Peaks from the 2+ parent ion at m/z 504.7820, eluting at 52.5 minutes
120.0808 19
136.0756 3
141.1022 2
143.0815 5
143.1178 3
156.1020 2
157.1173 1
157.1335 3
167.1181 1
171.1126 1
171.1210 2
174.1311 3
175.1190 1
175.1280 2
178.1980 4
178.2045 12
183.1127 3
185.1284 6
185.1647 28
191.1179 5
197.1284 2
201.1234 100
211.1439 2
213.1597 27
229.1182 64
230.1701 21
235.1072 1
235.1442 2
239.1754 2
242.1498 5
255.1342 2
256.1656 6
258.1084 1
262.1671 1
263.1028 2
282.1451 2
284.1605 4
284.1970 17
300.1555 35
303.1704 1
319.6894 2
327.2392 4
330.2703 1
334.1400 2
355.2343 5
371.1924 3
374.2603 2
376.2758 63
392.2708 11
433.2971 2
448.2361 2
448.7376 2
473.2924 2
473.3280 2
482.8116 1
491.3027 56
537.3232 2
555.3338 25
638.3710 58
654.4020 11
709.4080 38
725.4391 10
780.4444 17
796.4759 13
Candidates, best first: {"DLAAFDK(+229.16)": "50%", "DIAAFDK(+229.16)": "50%"}
The I/L forms fit the peaks equally well.
Measured neutral mass: 1007.549 Da
Identified fragments for the first candidate: 376.2758 y1, 491.3027 y2, 638.3710 y3, 709.4080 y4, 780.4444 y5, 229.1182 b2, 300.1555 b3, 371.1924 b4, 473.2924 y2-H2O, 282.1451 b3-H2O, 201.1234 a2, 143.0815 internal AA, 157.1335 internal LA-CO, 185.1284 internal LA, 235.1072 internal FD-CO, 256.1656 internal LAA, 263.1028 internal FD, 334.1400 internal AFD, 120.0808 imm. F, 230.1701 intact tag

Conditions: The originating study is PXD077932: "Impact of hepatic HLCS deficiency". Biological source: Mus musculus. Conditions of this sample: run type: fraction series; material: liver; genotype: Hlcs floxed; time: 24 h fasted; tmt mix: eGFP-injected control and iCre-injected Hlcs liver knockout; fraction: 21. Protein digestion was performed with trypsin. These are HCD spectra acquired on Orbitrap Fusion Lumos.